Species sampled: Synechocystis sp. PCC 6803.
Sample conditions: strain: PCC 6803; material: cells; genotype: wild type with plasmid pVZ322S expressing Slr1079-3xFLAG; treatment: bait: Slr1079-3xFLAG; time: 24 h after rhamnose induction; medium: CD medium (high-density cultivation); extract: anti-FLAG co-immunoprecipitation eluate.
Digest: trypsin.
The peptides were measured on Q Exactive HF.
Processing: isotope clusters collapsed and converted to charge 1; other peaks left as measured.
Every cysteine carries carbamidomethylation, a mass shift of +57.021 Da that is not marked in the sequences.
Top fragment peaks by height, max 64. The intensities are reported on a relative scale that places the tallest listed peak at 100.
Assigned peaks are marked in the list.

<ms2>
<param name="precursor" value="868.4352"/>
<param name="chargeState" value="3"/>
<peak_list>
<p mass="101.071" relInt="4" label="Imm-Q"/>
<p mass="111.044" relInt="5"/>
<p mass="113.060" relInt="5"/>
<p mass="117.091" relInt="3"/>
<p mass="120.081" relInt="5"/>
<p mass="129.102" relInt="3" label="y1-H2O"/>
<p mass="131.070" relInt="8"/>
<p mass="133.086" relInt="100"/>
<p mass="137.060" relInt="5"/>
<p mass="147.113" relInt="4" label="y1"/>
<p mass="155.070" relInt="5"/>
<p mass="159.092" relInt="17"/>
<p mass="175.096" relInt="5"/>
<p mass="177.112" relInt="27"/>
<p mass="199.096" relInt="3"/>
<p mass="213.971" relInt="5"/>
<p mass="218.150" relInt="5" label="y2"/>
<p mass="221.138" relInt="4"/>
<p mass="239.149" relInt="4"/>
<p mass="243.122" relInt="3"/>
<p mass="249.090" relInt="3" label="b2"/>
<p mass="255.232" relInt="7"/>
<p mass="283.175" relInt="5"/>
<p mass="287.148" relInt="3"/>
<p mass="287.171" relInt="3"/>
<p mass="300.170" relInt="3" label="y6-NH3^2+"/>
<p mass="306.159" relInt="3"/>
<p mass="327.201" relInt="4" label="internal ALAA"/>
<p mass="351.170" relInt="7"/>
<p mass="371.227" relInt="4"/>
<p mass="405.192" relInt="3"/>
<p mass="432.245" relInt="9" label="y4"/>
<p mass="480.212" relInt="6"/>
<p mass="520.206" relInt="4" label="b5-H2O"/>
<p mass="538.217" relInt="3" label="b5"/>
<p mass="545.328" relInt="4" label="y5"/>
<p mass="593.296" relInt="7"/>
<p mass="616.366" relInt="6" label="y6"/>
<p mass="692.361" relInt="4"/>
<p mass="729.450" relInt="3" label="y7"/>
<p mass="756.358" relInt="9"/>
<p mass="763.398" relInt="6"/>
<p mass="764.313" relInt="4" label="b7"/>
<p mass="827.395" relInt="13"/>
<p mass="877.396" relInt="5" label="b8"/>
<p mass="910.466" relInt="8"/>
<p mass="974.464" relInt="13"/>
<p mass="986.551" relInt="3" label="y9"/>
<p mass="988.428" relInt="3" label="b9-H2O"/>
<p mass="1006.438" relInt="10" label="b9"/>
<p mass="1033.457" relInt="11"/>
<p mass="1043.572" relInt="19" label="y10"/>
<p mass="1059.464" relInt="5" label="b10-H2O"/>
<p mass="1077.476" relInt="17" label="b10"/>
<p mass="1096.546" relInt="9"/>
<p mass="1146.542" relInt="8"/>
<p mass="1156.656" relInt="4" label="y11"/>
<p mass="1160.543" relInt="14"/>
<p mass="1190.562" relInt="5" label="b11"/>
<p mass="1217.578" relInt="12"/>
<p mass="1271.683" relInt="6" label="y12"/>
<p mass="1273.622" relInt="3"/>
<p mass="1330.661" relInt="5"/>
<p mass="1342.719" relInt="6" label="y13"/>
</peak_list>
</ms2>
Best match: M[Oxidation]TSTTPEIEALAADIGEQIAIDVAK
Confidence: fairly confident, 90%
Next best: none found
Modifications: oxidation on M1; Formula: C111H187N27O42S; Mass error: -8.1 ppm; Matched intensity: 27%; Cleavages seen: 18 of 24; Order not fixed by the main ion series: M1-T2, S3-T5, P6-E7, E17-Q18, D22-V23